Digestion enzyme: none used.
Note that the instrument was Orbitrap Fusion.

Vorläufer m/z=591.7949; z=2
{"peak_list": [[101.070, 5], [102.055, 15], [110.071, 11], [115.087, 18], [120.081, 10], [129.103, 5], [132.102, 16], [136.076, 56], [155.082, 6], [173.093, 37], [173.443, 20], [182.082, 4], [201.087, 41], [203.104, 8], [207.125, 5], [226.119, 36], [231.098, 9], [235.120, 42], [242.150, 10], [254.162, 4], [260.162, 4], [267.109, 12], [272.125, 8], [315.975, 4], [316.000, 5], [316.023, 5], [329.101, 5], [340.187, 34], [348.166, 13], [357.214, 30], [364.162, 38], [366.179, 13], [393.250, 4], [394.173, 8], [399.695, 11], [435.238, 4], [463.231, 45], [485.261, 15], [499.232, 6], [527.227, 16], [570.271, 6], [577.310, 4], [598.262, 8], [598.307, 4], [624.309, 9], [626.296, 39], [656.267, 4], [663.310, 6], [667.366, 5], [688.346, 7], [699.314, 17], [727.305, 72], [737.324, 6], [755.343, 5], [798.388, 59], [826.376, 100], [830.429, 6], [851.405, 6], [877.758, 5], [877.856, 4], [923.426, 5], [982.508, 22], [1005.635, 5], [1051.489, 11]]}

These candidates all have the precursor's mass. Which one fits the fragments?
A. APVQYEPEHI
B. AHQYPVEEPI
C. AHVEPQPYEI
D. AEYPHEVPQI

D, that is, AEYPHEVPQI. Series b and y, matched ions: 3 for A, 2 for B, 2 for C and 11 for D.

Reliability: secure, 99%
Fragment annotation: 826.376 -> b7; 727.305 -> b6; 136.076 -> imm. Y; 463.231 -> PHEV internal; 235.120 -> PH internal; 201.087 -> b2; 364.162 -> b6(2+); 173.093 -> a2; 226.119 -> PQ internal; 340.187 -> y3-NH3; 357.214 -> y3; 982.508 -> y8; 699.314 -> a6; 527.227 -> EYPH internal; 132.102 -> y1; 102.055 -> imm. E; 366.179 -> HEV internal; 348.166 -> HEV-H2O internal; 267.109 -> HE internal; 1051.489 -> b9; 110.071 -> imm. H; 242.150 -> y2-H2O; 598.262 -> b5; 688.346 -> PHEVPQ internal; 570.271 -> a5; 207.125 -> PH-CO internal; 101.070 -> imm. Q; 923.426 -> b8; 260.162 -> y2